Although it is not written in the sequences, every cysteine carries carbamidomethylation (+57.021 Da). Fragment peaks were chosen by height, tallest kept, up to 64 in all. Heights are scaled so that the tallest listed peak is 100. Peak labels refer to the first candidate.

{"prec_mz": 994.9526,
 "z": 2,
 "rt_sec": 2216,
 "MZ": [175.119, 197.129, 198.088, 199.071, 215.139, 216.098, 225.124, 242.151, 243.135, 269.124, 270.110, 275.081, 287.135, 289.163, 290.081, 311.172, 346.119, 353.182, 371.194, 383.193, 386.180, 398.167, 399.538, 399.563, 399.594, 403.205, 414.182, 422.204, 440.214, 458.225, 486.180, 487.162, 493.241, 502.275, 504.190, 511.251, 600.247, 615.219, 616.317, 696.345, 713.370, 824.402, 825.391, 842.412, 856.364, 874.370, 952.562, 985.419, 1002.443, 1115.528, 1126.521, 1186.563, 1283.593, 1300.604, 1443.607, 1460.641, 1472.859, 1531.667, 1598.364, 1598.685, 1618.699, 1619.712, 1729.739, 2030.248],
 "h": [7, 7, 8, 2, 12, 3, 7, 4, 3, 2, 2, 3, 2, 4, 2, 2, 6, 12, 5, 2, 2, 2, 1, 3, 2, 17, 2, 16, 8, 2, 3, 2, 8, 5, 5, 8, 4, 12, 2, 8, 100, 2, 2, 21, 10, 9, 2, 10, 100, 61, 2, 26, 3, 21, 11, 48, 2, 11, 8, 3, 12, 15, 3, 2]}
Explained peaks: {"175.119": "y1 +R", "289.163": "y2 +N", "403.205": "y3 +N", "502.275": "y4 +V", "616.317": "y5 +N", "713.370": "y6 +P", "842.412": "y7 +E", "1002.443": "y8 +C", "1115.528": "y9 +I", "1186.563": "y10 +A", "1300.604": "y11 +N", "1460.641": "y12 +C", "1531.667": "y13 +A", "1618.699": "y14 +S", "243.135": "b2 +EI", "371.194": "b3 +Q", "458.225": "b4 +S", "874.370": "b8", "386.180": "y3-NH3", "696.345": "y6-NH3", "824.402": "y7-H2O", "825.391": "y7-NH3", "985.419": "y8-NH3", "1283.593": "y11-NH3", "1443.607": "y12-NH3", "1729.739": "y15-NH3", "225.124": "b2-H2O", "353.182": "b3-H2O", "440.214": "b4-H2O", "511.251": "b5-H2O", "856.364": "b8-H2O", "215.139": "a2", "198.088": "int QS-H2O", "216.098": "int QS", "242.151": "int IQ", "269.124": "int QSA-H2O", "275.081": "int CN", "287.135": "int QSA", "290.081": "int CE", "311.172": "int PNV", "346.119": "int ACN", "1619.712": "y14 isotope"}
Proposed peptide: EIQSACNAICEPNVNNR - 0.99
Modified residues: only the fixed ones
Elemental formula: C78H129N27O30S2
Error: +3.3 ppm
Explained intensity: 87%
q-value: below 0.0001
Order taken from the database: E1-I2

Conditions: Organism of origin: Schistosoma mansoni. Sample details: material: esophageal fragment; time: adult, 45 days after mouse infection. Cleavage enzyme: trypsin.